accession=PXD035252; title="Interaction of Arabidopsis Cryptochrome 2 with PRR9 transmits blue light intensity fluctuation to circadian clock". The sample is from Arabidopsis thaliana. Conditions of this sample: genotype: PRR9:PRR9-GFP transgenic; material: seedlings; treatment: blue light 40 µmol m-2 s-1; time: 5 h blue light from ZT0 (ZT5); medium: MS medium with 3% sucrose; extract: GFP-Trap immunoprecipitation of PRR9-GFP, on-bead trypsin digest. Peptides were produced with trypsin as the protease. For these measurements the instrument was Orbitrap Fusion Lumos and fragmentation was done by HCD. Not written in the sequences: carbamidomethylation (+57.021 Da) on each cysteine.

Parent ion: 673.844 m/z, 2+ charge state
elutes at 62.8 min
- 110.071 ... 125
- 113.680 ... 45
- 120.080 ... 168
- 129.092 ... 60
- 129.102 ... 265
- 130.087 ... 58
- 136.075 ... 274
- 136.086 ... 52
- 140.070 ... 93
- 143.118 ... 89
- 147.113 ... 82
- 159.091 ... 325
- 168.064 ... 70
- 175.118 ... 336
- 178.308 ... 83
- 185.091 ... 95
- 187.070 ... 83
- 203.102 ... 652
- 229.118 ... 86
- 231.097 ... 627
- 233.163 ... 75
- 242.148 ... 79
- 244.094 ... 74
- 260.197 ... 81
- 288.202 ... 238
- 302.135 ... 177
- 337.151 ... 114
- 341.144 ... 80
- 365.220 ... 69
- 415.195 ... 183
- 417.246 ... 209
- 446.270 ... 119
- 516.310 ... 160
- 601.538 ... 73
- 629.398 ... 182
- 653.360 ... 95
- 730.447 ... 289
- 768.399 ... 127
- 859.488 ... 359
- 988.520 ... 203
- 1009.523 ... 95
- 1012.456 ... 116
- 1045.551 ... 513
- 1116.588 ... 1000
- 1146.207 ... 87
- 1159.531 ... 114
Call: TEAGEETLVEIR
P(correct): 99%
Next best: none in contention
PTMs: none
Share of listed intensity explained: 61%
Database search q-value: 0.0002
Order taken from the database: T1-E2
Peak annotations: 1116.59 is y_10 | 203.10 is a_2 | 231.10 is b_2 | 1045.55 is y_9 | 859.49 is y_7 | 175.12 is y_1 | 730.45 is y_6 | 288.20 is y_2 | 417.25 is y_3 | 988.52 is y_8 | 629.40 is y_5 | 302.14 is b_3 | 516.31 is y_4 | 229.12 is VE internal | 187.07 is GE internal | 341.14 is b_4-18